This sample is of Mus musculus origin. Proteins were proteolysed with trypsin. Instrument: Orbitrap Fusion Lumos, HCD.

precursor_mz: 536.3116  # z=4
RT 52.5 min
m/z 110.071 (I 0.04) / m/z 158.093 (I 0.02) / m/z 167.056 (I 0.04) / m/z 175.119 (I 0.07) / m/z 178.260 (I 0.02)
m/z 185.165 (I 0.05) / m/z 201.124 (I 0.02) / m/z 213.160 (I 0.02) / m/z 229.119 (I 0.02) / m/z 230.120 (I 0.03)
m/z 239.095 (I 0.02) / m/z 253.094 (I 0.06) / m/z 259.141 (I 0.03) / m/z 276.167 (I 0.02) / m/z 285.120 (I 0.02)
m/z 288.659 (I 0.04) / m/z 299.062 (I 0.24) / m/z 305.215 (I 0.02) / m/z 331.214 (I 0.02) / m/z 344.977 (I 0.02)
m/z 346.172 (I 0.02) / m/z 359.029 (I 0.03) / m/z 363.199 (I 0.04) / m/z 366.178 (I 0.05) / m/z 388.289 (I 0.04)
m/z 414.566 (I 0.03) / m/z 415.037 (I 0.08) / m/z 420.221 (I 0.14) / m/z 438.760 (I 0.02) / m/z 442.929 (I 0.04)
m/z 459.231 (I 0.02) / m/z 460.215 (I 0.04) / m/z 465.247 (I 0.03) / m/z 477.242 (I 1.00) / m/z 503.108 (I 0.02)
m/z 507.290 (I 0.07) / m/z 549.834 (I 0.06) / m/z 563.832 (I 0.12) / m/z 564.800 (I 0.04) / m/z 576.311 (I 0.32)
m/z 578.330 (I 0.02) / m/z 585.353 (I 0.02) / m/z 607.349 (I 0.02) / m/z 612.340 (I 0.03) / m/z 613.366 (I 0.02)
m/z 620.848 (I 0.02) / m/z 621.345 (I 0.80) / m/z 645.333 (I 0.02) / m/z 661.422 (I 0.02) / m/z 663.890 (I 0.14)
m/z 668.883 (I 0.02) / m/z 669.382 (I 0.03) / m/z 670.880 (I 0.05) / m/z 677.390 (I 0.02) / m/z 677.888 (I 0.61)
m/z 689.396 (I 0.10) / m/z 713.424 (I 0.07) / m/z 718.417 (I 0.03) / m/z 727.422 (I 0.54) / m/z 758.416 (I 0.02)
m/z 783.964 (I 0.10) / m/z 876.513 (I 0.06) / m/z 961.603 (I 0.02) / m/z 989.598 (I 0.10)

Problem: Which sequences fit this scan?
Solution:
  LDK[TMTpro]SQIHDIVLVGGSTR, probability 99%

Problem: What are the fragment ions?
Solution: 110.071 = immonium H, 158.093 = y1-NH3, 175.119 = y1, 185.165 = internal-IV-CO, 201.124 = a2, 213.160 = internal-IV, 229.119 = b2, 230.120 = y5-H2O(2+), 253.094 = internal-HD, 259.141 = y2-NH3, 276.167 = y2, 288.659 = y6(2+), 305.215 = tag ion, 331.214 = b3(2+), 346.172 = y3-NH3, 363.199 = y3, 366.178 = internal-IHD, 414.566 = b8(3+), 420.221 = y4, 438.760 = b5(2+), 459.231 = y5-H2O, 460.215 = y5-NH3, 465.247 = internal-HDIV, 477.242 = y5, 563.832 = b7(2+), 576.311 = y6, 612.340 = b8-H2O(2+), 621.345 = b8(2+), 661.422 = b3, 668.883 = b9-H2O(2+), 669.382 = b9-H2O(2+) 13C, 677.888 = b9(2+), 689.396 = y7, 718.417 = b10-H2O(2+), 727.422 = b10(2+), 783.964 = b11(2+), 876.513 = b5, 961.603 = a6, 989.598 = b6

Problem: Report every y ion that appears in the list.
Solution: y1, y2, y3, y4, y5, y6 and y7.

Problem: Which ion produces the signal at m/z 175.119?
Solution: m/z: 175.119 | Ion: y1 | Description: the last residue (R), charge 1+

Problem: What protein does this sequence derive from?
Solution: Heat shock cognate 71 kDa protein (Hspa8, P63017), residues 326 to 342.

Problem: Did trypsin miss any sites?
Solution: 1 altogether: after K3.